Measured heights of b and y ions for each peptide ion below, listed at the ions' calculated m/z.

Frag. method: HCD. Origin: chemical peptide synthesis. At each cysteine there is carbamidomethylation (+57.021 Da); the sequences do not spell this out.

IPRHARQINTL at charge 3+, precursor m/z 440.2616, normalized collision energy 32
132.102 17 y(1)
233.150 10 y(2)
252.656 1 b(4) 2+
366.225 5 b(6) 2+
367.245 2 b(3)
430.254 14 b(7) 2+
486.796 19 b(8) 2+
504.304 2 b(4)
543.818 100 b(9) 2+
554.820 2 y(9) 2+
594.341 29 b(10) 2+
603.347 28 y(10) 2+

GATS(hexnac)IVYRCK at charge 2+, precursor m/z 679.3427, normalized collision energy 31
129.066 8 b(2)
147.113 2 y(1)
230.114 14 b(3)
307.143 9 y(2)
419.734 9 y(6) 2+
463.245 43 y(3)
626.308 61 y(4)
725.376 100 y(5)
838.460 36 y(6)
1128.572 2 y(7)

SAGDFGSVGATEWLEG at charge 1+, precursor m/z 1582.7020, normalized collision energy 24
721.315 27 b(8)
849.374 24 b(10)
862.394 45 y(8)
950.421 22 b(11)
961.463 33 y(9)
1079.464 63 b(12)
1105.516 20 y(11)
1265.543 88 b(13)
1378.627 100 b(14)
1507.670 84 b(15)

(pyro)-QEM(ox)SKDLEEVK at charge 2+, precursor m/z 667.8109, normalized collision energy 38
147.113 100 y(1)
241.082 14 b(2)
246.181 70 y(2)
375.224 13 y(3)
388.117 46 b(3)
430.740 4 y(7) 2+
474.256 4 y(8) 2+
475.149 6 b(4)
504.266 15 y(4)
547.774 3 y(9) 2+
603.244 2 b(5)
617.350 17 y(5)
718.271 30 b(6)
732.377 33 y(6)
831.355 13 b(7)
860.472 10 y(7)
947.504 9 y(8)
960.398 11 b(8)
1089.440 6 b(9)

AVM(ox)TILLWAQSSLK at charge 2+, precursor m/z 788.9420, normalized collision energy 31
147.113 12 y(1)
171.113 12 b(2)
260.197 4 y(2)
318.148 20 b(3)
347.229 8 y(3)
419.196 22 b(4)
434.261 14 y(4)
532.280 13 b(5)
562.320 14 y(5)
633.357 35 y(6)
645.364 12 b(6)
758.448 6 b(7)
819.436 61 y(7)
932.520 53 y(8)
1045.604 100 y(9)
1158.688 15 y(10)
1259.736 19 y(11)
1406.771 3 y(12)

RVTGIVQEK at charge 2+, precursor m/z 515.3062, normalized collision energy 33
147.113 38 y(1)
256.177 2 b(2)
264.169 1 b(5) 2+
276.155 22 y(2)
313.703 6 b(6) 2+
357.224 2 b(3)
404.214 9 y(3)
414.246 13 b(4)
442.253 2 b(8) 2+
503.282 9 y(4)
527.330 83 b(5)
626.398 100 b(6)
673.388 3 y(6)
754.457 65 b(7)
774.436 4 y(7)
873.504 3 y(8)
883.500 42 b(8)

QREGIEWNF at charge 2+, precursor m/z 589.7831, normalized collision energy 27
166.086 70 y(1)
280.129 47 y(2)
285.167 9 b(2)
357.182 6 b(6) 2+
450.222 10 b(7) 2+
466.208 10 y(3)
507.244 15 b(8) 2+
584.315 35 b(5)
713.358 100 b(6)
899.437 63 b(7)
1013.480 24 b(8)